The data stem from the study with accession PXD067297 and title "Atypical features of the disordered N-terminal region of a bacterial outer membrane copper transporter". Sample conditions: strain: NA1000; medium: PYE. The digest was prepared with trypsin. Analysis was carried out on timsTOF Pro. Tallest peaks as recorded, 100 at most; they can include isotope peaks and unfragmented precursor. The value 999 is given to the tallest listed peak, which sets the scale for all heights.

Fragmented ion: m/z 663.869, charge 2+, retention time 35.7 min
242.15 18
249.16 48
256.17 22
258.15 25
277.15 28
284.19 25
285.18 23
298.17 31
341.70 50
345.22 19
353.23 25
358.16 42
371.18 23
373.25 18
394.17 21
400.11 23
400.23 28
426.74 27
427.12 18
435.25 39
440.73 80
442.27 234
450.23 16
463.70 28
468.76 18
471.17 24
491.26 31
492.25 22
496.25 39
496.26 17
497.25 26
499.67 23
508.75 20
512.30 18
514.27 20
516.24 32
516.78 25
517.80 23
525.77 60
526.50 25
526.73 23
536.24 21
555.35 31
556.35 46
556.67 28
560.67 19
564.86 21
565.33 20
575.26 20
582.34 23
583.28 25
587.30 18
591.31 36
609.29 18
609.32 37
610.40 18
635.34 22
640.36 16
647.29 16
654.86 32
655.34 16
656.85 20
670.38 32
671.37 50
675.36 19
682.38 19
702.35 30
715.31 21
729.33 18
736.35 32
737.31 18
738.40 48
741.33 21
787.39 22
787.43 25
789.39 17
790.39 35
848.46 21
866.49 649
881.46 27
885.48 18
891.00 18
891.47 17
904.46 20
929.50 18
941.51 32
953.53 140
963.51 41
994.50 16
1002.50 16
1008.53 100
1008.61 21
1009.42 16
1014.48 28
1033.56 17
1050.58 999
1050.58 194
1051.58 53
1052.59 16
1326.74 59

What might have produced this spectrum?
YLPSPVDIPPTK (confidence 99%)

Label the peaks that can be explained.
249.16 a2, 277.15 b2, 298.17 internal-LPS, 345.22 y3, 442.27 y4, 468.76 y9-NH3++, 516.78 y10-H2O++, 555.35 y5, 582.34 y11++, 609.32 internal-PSPVDI, 654.86 p-H2O++, 670.38 y6, 866.49 y8, 885.48 b8, 953.53 y9, 1033.56 y10-NH3, 1050.58 y10, 1051.58 y10 M+1

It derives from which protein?
Elongation factor G (fusA, B8H414), residues 278 to 289.

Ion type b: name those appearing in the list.
b2 and b8.

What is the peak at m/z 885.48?
That peak, m/z 885.48, is b8: the first 8 residues (YLPSPVDI), charge 1+.

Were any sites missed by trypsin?
Missed sites: 0.